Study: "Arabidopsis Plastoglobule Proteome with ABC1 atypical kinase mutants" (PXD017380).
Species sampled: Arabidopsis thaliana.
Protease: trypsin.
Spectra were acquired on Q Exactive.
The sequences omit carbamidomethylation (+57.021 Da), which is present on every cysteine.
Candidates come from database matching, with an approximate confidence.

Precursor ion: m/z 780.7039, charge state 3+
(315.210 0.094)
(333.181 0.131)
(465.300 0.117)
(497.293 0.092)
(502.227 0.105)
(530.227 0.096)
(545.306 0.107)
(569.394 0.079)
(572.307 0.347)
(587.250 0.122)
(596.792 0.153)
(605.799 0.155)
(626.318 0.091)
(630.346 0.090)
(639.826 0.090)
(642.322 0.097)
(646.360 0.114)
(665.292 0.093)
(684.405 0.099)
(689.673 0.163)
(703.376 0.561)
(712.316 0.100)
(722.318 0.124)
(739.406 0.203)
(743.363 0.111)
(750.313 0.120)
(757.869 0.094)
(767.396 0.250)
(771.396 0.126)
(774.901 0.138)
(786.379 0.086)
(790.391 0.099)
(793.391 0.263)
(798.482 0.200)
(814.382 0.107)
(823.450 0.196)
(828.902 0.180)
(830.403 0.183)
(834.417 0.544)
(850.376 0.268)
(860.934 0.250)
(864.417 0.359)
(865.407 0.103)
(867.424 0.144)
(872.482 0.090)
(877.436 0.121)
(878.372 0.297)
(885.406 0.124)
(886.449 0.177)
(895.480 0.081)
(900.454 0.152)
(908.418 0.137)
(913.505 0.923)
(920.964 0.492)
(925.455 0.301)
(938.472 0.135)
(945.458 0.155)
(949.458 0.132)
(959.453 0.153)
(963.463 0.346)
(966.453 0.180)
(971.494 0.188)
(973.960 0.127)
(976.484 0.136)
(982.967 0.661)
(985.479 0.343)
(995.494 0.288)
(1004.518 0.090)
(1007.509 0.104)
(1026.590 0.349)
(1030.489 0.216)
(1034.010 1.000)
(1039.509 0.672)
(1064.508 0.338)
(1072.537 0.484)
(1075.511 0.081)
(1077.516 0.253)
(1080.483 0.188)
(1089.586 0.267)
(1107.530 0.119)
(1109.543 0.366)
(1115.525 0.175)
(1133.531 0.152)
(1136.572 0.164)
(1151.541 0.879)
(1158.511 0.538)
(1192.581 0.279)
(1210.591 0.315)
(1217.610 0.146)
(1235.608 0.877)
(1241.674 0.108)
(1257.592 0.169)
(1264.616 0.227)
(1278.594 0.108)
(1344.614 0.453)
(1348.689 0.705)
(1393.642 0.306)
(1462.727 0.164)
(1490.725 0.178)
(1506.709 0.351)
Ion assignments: 530.227 is b(5); 545.306 is y(4); 587.250 is b(6); 646.360 is y(5); 703.376 is y(6); 722.318 is a(7); 750.313 is b(7); 814.382 is b(8)-CH4SO; 834.417 is y(7); 850.376 is a(8); 877.436 is y(15)^2; 878.372 is b(8); 945.458 is y(8)-H2O; 963.463 is y(8); 1039.509 is y(19)-H2O^2; 1064.508 is y(9); 1133.531 is y(10)-H2O; 1151.541 is y(10); 1264.616 is y(11); 1462.727 is y(13)
Possible sequences:
#1 M(ox)PS(fo)AVGYQPTLSTEMGTLQER: toss-up, 50%
#2 (fo)-M(ox)PSAVGYQPTLSTEMGTLQER: toss-up, 40%
#3 something unlisted: long shot, 10%
Localization is not certain.
Measured neutral mass: 2339.090 Da